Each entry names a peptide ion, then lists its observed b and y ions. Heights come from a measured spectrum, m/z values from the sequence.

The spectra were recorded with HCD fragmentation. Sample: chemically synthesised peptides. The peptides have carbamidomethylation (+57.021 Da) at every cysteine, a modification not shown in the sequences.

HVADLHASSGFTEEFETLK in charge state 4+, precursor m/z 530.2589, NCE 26
147.1128 ... 18 [y1]
237.1346 ... 27 [b2]
260.1969 ... 14 [y2]
319.1814 ... 12 [y5++]
337.1745 ... 11 [b6++]
361.2445 ... 28 [y3]
372.6930 ... 11 [b7++]
408.5316 ... 12 [b12+++]
416.2090 ... 11 [b8++]
423.1987 ... 25 [b4]
459.7250 ... 10 [b9++]
488.2358 ... 97 [b10++]
490.2871 ... 24 [y4]
498.7478 ... 10 [y8++]
536.2827 ... 8 [b5]
561.7700 ... 82 [b11++]
604.2880 ... 20 [y16+++]
612.2938 ... 37 [b12++]
637.3555 ... 88 [y5]
673.3416 ... 11 [b6]
676.8151 ... 39 [b13++]
741.3364 ... 22 [b14++]
744.3787 ... 7 [b7]
766.3981 ... 100 [y6]
895.4407 ... 52 [y7]
975.4643 ... 4 [b10]
996.4884 ... 8 [y8]

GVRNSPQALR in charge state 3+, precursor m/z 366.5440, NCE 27
175.1190 ... 49 [y1]
257.6403 ... 11 [b5++]
288.2030 ... 19 [y2]
292.6794 ... 23 [y5++]
306.1666 ... 38 [b6++]
313.1983 ... 6 [b3]
359.2401 ... 100 [y3]
427.2412 ... 18 [b4]
471.2674 ... 35 [y8++]
487.2987 ... 50 [y4]
514.2732 ... 78 [b5]
584.3515 ... 16 [y5]

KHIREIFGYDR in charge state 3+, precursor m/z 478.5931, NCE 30
175.1190 ... 15 [y1]
266.1612 ... 2 [b2]
290.1459 ... 1 [y2]
329.1532 ... 2 [y5++]
332.6981 ... 2 [b5++]
389.2401 ... 6 [b6++]
453.2092 ... 2 [y3]
462.7743 ... 3 [b7++]
510.2307 ... 14 [y4]
528.2671 ... 7 [y8++]
584.8091 ... 46 [y9++]
630.3302 ... 2 [b10++]
653.3386 ... 100 [y10++]
657.2991 ... 10 [y5]
770.3832 ... 1 [y6]
899.4258 ... 1 [y7]